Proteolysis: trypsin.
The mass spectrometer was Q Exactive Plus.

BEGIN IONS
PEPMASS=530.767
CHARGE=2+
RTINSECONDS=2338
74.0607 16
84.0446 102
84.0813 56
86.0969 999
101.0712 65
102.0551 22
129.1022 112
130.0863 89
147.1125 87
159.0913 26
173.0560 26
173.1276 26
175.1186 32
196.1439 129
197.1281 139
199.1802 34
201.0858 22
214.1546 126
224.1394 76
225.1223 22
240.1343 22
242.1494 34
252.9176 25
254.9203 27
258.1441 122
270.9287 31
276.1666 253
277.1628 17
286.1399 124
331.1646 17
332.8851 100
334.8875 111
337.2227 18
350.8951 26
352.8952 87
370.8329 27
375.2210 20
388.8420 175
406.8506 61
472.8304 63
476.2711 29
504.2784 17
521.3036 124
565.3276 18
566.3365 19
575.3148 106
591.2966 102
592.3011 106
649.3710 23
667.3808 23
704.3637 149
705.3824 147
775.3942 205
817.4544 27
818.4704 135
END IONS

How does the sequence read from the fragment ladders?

The precursor ion at m/z 530.767 carries charge 2+, so its neutral mass is 1059.519 Da.

In the y series, reading runs from the C-terminus and begins at water plus a proton (19.018):
y1 175.1186: +156.1008 = R
y2 276.1666: +101.0480 = T
y4 504.2784: +228.1118 = a gap that could be D + L/I, or E + V, or M + P
y5 575.3148: +71.0364 = A
y6 704.3637: +129.0489 = E
y7 775.3942: +71.0305 = A
The gap from the last y ion to the whole peptide (MH+) is 285.13, which corresponds to a gap that could be E + R, or V + W

b series, read from the N-terminus, beginning at a proton (1.007):
b2 173.0560: +172.0487 = a gap that could be D + G
b3 286.1399: +113.0839 = L/I

The steps fix (172.0487 Da)LAEA(228.1118 Da)TR, where a mass stands for residues that they leave open. L is written for L/I.

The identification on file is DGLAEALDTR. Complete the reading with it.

Gap 172.0487 -> DG (172.048)
Gap 228.1118 -> LD (228.111)
Calculated mass 1059.520 Da; observed 1059.519 Da.

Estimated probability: 99%
Ions assigned: 175.12 -> y1 +R | 276.17 -> y2 +T | 504.28 -> y4 +LD | 575.31 -> y5 +A | 704.36 -> y6 +E | 775.39 -> y7 +A | 173.06 -> b2 +DG | 286.14 -> b3 +L | 258.14 -> a3 | 201.09 -> internal AE | 242.15 -> internal GLA | 74.06 -> Imm-T | 84.04 -> Imm-E-H2O | 86.10 -> Imm-L/I | 102.06 -> Imm-E